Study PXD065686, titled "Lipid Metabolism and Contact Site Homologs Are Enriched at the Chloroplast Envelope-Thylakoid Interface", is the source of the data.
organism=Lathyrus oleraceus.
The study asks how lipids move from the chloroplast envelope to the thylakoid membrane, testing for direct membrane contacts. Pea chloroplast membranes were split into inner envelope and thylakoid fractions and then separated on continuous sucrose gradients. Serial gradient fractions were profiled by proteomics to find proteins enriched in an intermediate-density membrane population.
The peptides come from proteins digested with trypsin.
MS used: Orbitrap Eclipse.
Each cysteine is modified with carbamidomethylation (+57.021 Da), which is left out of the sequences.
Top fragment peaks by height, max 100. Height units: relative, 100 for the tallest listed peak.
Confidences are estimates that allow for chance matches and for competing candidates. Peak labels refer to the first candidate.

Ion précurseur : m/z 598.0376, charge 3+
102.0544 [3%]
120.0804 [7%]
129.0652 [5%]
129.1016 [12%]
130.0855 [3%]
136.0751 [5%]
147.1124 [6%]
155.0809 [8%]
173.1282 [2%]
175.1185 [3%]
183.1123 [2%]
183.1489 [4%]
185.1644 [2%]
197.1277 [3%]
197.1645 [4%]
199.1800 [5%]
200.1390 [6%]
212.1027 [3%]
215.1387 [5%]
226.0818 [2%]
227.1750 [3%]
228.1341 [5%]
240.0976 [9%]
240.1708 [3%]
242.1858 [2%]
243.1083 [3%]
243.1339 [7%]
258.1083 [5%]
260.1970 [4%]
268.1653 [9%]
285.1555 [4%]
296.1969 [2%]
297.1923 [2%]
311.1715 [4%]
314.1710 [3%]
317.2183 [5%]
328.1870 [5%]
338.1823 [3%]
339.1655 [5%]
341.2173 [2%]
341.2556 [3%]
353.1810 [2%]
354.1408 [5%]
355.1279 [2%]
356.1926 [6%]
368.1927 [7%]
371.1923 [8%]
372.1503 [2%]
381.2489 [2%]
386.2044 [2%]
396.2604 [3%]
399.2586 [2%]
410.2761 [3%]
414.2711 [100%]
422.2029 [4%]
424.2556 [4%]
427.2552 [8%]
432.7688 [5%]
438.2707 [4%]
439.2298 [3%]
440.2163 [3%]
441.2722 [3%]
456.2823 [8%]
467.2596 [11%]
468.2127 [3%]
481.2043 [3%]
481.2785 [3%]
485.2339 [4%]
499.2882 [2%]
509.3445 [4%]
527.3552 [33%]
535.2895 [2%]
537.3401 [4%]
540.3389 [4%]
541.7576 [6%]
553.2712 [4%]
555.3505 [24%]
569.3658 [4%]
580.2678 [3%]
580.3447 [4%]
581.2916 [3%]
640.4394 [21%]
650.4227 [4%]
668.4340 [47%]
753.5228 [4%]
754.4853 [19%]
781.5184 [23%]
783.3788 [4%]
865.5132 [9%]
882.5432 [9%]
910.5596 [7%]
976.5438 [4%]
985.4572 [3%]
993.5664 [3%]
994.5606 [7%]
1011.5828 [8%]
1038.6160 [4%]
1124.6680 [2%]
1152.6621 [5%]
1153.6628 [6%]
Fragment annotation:
Imm-E	102.05
y1-H2O	129.10
y1-NH3	130.09
y1	147.11
internal-PG	155.08
internal-LI-CO	199.18
internal-NI-CO	200.14
internal-IE-CO	215.14
internal-LI	227.18
internal-NI	228.13
internal-EQ-H2O	240.10
b2	242.19
internal-QN	243.11
internal-IE	243.13
internal-EQ	258.11
y2	260.20
internal-IPG	268.17
internal-VDV	314.17
y3	317.22
internal-IVD	328.19
internal-NII	341.22
b3	341.26
internal-IEQ-H2O	353.18
internal-EQN-H2O	354.14
internal-QNI	356.19
internal-IEQ	371.19
internal-EQN	372.15
internal-IIPG	381.25
y4-H2O	396.26
y4	414.27
internal-IVDV	427.26
b4-H2O	438.27
internal-DVLI	441.27
b4	456.28
internal-IEQN	485.23
y5	527.36
b5-H2O	537.34
b5	555.35
y6	640.44
b6-H2O	650.42
b6	668.43
a7	753.52
y7	754.49
b7	781.52
y8-NH3	865.51
y8	882.54
b8	910.56
y9-H2O	993.57
y9-NH3	994.56
y9	1011.58
b9	1038.62
y10	1124.67
b10	1152.66
b10 isotope	1153.66
Sequences that fit:
#1 KIVDVLIEQNIIPGIK (confidence 0.99)
Modified residues: none
Chemical formula: C83H146N20O23
Calculated monoisotopic mass: 1791.0870 Da
Precursor mass error: +2.2 ppm
Explained intensity: 75%
Bonds covered: 14 of 15
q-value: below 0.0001